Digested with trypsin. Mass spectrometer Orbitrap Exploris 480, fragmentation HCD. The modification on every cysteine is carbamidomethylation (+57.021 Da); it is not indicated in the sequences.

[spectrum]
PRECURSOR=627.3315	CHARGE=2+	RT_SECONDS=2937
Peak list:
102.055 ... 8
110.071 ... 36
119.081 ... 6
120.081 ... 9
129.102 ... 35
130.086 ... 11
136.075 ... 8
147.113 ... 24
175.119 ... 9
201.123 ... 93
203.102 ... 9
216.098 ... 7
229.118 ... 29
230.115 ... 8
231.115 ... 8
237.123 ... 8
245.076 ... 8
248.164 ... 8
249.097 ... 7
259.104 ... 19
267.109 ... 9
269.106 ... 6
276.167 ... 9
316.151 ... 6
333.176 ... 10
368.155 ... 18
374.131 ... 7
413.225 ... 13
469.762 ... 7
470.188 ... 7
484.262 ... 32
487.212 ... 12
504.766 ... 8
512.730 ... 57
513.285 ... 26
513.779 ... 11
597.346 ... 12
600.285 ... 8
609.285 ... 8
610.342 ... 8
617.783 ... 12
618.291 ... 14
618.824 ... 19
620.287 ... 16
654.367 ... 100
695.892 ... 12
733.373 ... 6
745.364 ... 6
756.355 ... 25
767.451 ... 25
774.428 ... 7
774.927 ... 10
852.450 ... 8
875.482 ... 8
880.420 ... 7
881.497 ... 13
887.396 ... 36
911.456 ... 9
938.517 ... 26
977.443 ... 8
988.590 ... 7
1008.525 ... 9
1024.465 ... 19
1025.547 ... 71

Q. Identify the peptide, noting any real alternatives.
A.
1. DISGNIGIAHTR | near certain, 99%

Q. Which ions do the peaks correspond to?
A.
654.367: y6
201.123: a2
1025.547: y10
110.071: Imm-H
484.262: y4
229.118: b2
938.517: y9
767.451: y7
259.104: int. SGN
618.824: prec-17^2
881.497: y8
413.225: y3
487.212: b5
597.346: y5
1008.525: y10-17
175.119: y1
276.167: y2
504.766: y10-17^2
470.188: b5-17
469.762: y9^2
316.151: b3
Probably mixed in: TEHMFFEGEK (2+, m/z 627.77): y1 147.113, y3 333.176, b3 368.155, y5 609.285, y6 756.355, y7 887.396